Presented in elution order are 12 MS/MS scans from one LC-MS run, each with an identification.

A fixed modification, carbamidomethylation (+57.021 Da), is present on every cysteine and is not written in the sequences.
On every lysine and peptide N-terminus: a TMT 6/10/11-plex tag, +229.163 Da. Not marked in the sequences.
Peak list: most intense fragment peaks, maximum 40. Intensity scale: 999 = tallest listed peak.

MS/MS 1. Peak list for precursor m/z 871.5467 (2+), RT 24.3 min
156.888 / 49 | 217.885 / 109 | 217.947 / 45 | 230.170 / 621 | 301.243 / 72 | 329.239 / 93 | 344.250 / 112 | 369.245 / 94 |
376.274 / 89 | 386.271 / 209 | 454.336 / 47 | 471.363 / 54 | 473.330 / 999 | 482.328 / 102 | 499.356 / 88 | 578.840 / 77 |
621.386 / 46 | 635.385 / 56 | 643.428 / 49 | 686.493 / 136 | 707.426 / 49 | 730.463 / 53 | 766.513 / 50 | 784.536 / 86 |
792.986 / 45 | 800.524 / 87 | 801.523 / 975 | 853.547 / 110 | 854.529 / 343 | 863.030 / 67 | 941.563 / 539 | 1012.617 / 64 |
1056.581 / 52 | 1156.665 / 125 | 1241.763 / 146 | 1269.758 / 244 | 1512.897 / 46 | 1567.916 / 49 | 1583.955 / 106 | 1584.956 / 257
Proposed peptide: VKDPNSGLPK 0.99
Precursor error: +4.7 ppm
Bonds covered: 8 of 9
Source protein: Drebrin-like protein (DBNL, Q9UJU6)
Protein positions: 69-78
Neutral mass: 1741.079 Da
Order taken from the database: P4-N5
Fragment ions: 230.170 cleaved tag, 301.243 a1, 329.239 b1, 376.274 y1, 473.330 y2, 578.840 b7(2+), 635.385 b8(2+), 643.428 y4, 686.493 b2, 707.426 y9(2+), 730.463 y5, 801.523 b3, 863.030 p-17(2+), 941.563 y7, 1012.617 b5, 1056.581 y8, 1156.665 b7, 1241.763 a8, 1269.758 b8

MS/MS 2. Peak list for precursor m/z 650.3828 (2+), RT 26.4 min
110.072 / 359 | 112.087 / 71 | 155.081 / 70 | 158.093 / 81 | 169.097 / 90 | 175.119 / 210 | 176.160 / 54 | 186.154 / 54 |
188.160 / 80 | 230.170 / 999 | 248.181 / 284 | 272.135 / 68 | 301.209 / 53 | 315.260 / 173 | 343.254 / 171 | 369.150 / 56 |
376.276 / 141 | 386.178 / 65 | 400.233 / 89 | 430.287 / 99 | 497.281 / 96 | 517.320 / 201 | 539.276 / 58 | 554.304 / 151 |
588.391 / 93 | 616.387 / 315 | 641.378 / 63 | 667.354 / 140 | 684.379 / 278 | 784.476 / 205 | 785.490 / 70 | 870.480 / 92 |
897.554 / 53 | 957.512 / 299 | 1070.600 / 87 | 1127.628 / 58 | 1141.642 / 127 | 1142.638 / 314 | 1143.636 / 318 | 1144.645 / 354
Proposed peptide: ISSVPAINNR 0.99
Precursor error: +0.1 ppm
Bonds covered: 7 of 9
Source protein: Prolargin (PRELP, P51888)
Protein positions: 303-312
Neutral mass: 1298.751 Da
Order taken from the database: P5-A6
Fragment ions: 112.087 immonium R-17, 158.093 y1-17, 175.119 y1, 230.170 cleaved tag, 272.135 y2-17, 315.260 a1, 343.254 b1, 386.178 y3-17, 430.287 b2, 517.320 b3, 588.391 a4, 616.387 b4, 641.378 p-18(2+), 667.354 y6-17, 684.379 y6, 784.476 b6, 870.480 y8, 897.554 b7, 957.512 y9

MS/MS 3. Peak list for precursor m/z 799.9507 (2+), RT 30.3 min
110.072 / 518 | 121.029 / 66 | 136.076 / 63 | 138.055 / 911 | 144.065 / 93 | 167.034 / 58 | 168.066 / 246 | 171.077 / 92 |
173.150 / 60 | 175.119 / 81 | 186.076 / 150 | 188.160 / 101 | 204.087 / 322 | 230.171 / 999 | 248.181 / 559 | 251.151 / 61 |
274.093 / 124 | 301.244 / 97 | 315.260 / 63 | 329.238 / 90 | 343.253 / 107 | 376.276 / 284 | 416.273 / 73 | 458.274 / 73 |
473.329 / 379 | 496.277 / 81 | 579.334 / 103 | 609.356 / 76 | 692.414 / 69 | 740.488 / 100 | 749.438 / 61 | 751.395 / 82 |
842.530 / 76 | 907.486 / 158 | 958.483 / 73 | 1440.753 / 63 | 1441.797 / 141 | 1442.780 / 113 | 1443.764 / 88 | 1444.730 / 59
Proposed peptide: VSYIGVCQSK 0.99
Precursor error: -2.2 ppm
Bonds covered: 7 of 9
Source protein: OCIA domain-containing protein 2 (OCIAD2, Q56VL3)
Protein positions: 100-109
Neutral mass: 1597.887 Da
Order taken from the database: C7-S9
Fragment ions: 136.076 immonium Y, 230.171 cleaved tag, 301.244 a1, 329.238 b1, 376.276 y1, 416.273 b2, 579.334 b3, 692.414 b4, 749.438 b5, 751.395 y4, 907.486 y6

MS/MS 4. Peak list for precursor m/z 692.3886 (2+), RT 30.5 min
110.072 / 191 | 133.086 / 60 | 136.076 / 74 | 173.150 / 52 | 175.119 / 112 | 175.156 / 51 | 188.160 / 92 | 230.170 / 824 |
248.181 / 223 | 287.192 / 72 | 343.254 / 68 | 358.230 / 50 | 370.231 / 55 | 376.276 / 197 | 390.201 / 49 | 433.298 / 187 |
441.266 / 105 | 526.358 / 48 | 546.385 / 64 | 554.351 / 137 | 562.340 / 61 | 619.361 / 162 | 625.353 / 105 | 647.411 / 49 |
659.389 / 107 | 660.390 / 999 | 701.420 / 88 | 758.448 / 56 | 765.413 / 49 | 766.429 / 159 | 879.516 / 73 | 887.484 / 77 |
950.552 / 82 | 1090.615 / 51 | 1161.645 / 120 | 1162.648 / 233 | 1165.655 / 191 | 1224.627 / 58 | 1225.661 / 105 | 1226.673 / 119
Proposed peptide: GM(+15.99)ALFGEGK 0.99
Precursor error: -0.5 ppm
Bonds covered: 8 of 8
Source protein: Apolipoprotein B-100 (APOB, P04114)
Protein positions: 3006-3014
Neutral mass: 1382.763 Da
Order taken from the database: none
Fragment ions: 230.170 cleaved tag, 287.192 b1, 370.231 b2-64, 376.276 y1, 433.298 y2, 441.266 b3-64, 554.351 b4-64, 562.340 y3, 619.361 y4, 660.390 p-64(2+), 701.420 b5-64, 765.413 b5, 766.429 y5, 879.516 y6, 887.484 b7-64, 950.552 y7

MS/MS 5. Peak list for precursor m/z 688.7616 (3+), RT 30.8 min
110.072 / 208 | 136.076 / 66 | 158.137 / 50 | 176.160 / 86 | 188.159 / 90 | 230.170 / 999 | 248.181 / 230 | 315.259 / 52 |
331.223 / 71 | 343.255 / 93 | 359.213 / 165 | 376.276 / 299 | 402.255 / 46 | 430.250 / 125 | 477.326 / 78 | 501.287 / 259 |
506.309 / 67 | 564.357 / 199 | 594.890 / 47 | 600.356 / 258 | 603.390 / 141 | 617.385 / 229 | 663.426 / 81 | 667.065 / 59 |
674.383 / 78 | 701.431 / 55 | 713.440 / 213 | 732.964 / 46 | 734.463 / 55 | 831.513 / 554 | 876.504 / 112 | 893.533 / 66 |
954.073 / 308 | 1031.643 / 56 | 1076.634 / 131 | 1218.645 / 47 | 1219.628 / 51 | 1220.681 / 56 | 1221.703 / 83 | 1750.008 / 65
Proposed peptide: EAAVLYKPAVSTK 0.99
Precursor error: +1.5 ppm
Bonds covered: 12 of 12
Source protein: Titin (TTN, Q8WZ42)
Protein positions: 32864-32876
Neutral mass: 2063.263 Da
Order taken from the database: none
Fragment ions: 136.076 immonium Y, 230.170 cleaved tag, 359.213 b1, 376.276 y1, 402.255 a2, 430.250 b2, 477.326 y2, 501.287 b3, 564.357 y3, 594.890 y7(2+), 600.356 b4, 617.385 b7(2+), 663.426 y4, 701.431 b9(2+), 713.440 b5, 732.964 y9(2+), 734.463 y5, 831.513 y6, 876.504 b6

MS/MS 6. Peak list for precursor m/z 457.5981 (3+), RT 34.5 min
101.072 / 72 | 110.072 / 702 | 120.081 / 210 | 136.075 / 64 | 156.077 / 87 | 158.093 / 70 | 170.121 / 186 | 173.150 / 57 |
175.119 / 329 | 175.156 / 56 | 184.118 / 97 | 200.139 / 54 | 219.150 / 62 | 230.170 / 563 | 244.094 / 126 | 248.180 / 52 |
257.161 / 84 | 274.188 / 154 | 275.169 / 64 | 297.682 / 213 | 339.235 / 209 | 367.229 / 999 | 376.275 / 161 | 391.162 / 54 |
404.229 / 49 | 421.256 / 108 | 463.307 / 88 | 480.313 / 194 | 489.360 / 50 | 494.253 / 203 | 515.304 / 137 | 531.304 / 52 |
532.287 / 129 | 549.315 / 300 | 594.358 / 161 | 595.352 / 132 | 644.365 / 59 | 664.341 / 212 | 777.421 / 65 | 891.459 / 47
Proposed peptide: HINIDQFVR 0.99
Precursor error: +4.0 ppm
Bonds covered: 8 of 8
Source protein: Apolipoprotein B-100 (APOB, P04114)
Protein positions: 2101-2109
Neutral mass: 1369.772 Da
Order taken from the database: none
Fragment ions: 101.072 immonium Q, 110.072 immonium H, 120.081 immonium F, 158.093 y1-17, 175.119 y1, 184.118 b1(2+), 230.170 cleaved tag, 244.094 DQ internal, 257.161 y2-17, 274.188 y2, 297.682 b3(2+), 339.235 a1, 367.229 b1, 391.162 DQF internal, 404.229 y3-17, 421.256 y3, 480.313 b2, 531.304 y4-18, 532.287 y4-17, 549.315 y4, 594.358 b3, 664.341 y5, 777.421 y6

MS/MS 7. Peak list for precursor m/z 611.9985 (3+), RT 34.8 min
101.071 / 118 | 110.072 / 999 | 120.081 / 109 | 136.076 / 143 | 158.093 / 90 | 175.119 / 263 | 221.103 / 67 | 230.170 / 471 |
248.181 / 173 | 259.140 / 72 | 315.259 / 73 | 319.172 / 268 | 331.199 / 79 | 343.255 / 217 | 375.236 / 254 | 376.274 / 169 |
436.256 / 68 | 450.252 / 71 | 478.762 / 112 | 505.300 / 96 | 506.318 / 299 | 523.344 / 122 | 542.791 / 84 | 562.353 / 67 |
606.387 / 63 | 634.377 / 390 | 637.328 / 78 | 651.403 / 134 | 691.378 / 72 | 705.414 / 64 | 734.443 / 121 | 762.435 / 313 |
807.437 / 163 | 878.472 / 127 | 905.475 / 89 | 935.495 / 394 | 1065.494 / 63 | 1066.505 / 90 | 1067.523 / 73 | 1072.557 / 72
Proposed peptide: LYQQHGAGLFDVTR 0.99
Precursor error: +0.0 ppm
Bonds covered: 11 of 13
Source protein: Tripeptidyl-peptidase 1 (TPP1, O14773)
Protein positions: 507-520
Neutral mass: 1832.974 Da
Order taken from the database: F10-D11, V12-T13
Fragment ions: 101.071 immonium Q, 110.072 immonium H, 120.081 immonium F, 136.076 immonium Y, 158.093 y1-17, 175.119 y1, 230.170 cleaved tag, 259.140 y2-17, 315.259 a1, 319.172 y5(2+), 343.255 b1, 375.236 y3, 450.252 b5(2+), 478.762 b6(2+), 506.318 b2, 542.791 b8(2+), 606.387 a3, 634.377 b3, 637.328 y5, 734.443 a4, 762.435 b4, 807.437 y7, 878.472 y8, 935.495 y9, 1072.557 y10

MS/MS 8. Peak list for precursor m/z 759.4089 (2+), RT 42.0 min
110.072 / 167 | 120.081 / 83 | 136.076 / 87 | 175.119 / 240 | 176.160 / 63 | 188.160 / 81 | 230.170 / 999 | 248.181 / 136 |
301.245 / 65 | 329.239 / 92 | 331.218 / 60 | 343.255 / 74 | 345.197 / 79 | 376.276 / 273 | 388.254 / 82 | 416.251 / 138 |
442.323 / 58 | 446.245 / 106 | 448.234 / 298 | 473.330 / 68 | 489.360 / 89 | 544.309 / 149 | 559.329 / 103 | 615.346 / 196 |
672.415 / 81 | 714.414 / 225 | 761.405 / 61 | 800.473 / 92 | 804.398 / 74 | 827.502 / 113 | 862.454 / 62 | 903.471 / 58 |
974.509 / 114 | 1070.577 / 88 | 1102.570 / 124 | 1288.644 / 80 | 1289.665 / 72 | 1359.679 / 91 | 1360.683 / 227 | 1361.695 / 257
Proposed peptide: WQAVLQDCIR 0.99
Precursor error: +0.6 ppm
Bonds covered: 7 of 9
Source protein: Protein Niban 2 (NIBAN2, Q96TA1)
Protein positions: 183-192
Neutral mass: 1516.803 Da
Order taken from the database: Q6-D7, C8-I9
Fragment ions: 175.119 y1, 230.170 cleaved tag, 388.254 a1, 416.251 b1, 448.234 y3, 544.309 b2, 615.346 b3, 714.414 b4, 804.398 y6, 827.502 b5, 903.471 y7, 974.509 y8, 1070.577 b7, 1102.570 y9

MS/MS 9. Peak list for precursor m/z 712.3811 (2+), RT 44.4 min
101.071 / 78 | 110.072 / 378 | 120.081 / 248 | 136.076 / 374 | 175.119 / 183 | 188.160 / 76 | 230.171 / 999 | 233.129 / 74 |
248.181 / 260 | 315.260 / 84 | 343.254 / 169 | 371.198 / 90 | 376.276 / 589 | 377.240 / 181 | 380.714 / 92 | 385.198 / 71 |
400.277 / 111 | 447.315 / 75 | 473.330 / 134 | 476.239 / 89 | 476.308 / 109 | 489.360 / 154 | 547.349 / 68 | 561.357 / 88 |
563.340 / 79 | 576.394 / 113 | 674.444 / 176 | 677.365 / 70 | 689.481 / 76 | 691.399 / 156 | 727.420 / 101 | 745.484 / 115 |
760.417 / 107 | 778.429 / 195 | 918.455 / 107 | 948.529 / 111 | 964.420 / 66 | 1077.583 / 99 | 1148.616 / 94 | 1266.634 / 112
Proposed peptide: MDASLGNLFAR 0.90
Precursor error: -1.1 ppm
Bonds covered: 3 of 10
Source protein: Protein FAM3C (FAM3C, Q92520)
Protein positions: 31-41
Neutral mass: 1422.748 Da
Order taken from the database: M1-D2, A3-N7, L8-A10
Fragment ions: 120.081 immonium F, 175.119 y1, 230.171 cleaved tag, 476.239 b2, 918.455 b7, 948.529 y9

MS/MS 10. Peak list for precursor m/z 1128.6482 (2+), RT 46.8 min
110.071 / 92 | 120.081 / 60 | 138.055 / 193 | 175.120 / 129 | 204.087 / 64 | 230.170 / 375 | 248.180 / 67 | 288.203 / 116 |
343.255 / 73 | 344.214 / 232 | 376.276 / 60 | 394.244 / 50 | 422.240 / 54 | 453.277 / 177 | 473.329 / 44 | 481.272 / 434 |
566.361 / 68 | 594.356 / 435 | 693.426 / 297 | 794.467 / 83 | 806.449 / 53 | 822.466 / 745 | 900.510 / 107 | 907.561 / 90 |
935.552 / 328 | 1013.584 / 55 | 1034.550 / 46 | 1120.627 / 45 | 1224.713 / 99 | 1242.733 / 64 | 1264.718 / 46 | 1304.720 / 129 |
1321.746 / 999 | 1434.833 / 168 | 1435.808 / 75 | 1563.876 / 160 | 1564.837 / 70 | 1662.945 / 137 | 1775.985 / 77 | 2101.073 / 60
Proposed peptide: NHLVEIPPNLPSSLVELR 0.99
Precursor error: -1.0 ppm
Bonds covered: 9 of 17
Source protein: Biglycan (BGN, P21810)
Protein positions: 148-165
Neutral mass: 2255.282 Da
Order taken from the database: P7-L10, P11-E16
Fragment ions: 110.071 immonium H, 175.120 y1, 230.170 cleaved tag, 288.203 y2, 344.214 b1, 422.240 IPPN internal, 453.277 a2, 481.272 b2, 566.361 a3, 594.356 b3, 693.426 b4, 822.466 b5, 900.510 y8, 907.561 a6, 935.552 b6, 1304.720 y12-17, 1321.746 y12, 1434.833 y13, 1563.876 y14, 1662.945 y15

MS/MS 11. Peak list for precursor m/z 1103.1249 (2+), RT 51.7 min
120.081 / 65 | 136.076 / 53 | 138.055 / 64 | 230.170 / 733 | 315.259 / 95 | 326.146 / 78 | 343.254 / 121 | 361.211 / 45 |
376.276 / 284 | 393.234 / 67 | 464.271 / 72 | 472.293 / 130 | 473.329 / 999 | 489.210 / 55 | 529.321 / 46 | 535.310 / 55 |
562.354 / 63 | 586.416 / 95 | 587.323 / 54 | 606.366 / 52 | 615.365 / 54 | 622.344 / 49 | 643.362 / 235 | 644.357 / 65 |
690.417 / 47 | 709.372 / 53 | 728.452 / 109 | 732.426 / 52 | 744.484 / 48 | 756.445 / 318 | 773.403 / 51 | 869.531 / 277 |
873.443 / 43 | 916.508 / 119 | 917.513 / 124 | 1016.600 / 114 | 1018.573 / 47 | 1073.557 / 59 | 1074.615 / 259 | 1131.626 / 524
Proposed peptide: IEGNLIFDPNNYLPK 0.99
Precursor error: +4.8 ppm
Bonds covered: 11 of 14
Source protein: Apolipoprotein B-100 (APOB, P04114)
Protein positions: 655-669
Neutral mass: 2204.235 Da
Order taken from the database: P9-Y12
Fragment ions: 120.081 immonium F, 136.076 immonium Y, 230.170 cleaved tag, 315.259 a1, 326.146 PNN internal, 343.254 b1, 376.276 y1, 472.293 b2, 473.329 y2, 489.210 PNNY internal, 529.321 b3, 586.416 y3, 615.365 a4, 643.362 b4, 728.452 a5, 756.445 b5, 869.531 b6, 1016.600 b7, 1074.615 y7, 1131.626 b8
Apparently also in the isolation window: YAASSYLSLTPEQWK (2+), giving 464.271 b2, 535.310 b3, 562.354 y2, 622.344 b4, 690.417 y3, 709.372 b5, 916.508 y5

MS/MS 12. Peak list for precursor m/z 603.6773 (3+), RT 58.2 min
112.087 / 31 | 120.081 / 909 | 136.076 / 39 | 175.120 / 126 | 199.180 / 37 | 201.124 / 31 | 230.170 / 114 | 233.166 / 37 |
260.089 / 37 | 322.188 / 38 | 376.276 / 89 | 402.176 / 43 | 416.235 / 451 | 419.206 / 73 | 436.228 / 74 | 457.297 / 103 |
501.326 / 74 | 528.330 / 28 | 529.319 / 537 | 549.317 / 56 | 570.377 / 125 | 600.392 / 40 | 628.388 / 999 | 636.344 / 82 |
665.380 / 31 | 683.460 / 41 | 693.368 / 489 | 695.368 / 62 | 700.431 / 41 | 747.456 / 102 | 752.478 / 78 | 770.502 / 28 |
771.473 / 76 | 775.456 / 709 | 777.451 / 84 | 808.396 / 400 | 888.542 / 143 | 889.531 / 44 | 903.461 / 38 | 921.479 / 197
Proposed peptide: ADIVFLLDGSINFR 0.99
Precursor error: +3.6 ppm
Bonds covered: 12 of 13
Source protein: Collagen alpha-3(VI) chain (COL6A3, P12111)
Protein positions: 1638-1651
Neutral mass: 1808.010 Da
Order taken from the database: A1-D2
Fragment ions: 112.087 immonium R-17, 120.081 immonium F, 175.120 y1, 201.124 SI internal, 230.170 cleaved tag, 260.089 DGS internal, 322.188 y2, 416.235 b2, 419.206 y3-17, 436.228 y3, 501.326 a3, 529.319 b3, 549.317 y4, 600.392 a4, 628.388 b4, 636.344 y5, 693.368 y6, 747.456 a5, 775.456 b5, 808.396 y7, 888.542 b6, 903.461 y8-18, 921.479 y8

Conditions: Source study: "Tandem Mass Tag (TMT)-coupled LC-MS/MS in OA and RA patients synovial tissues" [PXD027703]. The analysed material came from Homo sapiens. The sample: run type: fraction series; material: synovial tissue; mixed groups: rheumatoid arthritis pools and osteoarthritis pools; extract: high pH reversed-phase peptide fraction. The proteins underwent trypsin digestion. Mass spectrometer Q Exactive, fragmentation HCD.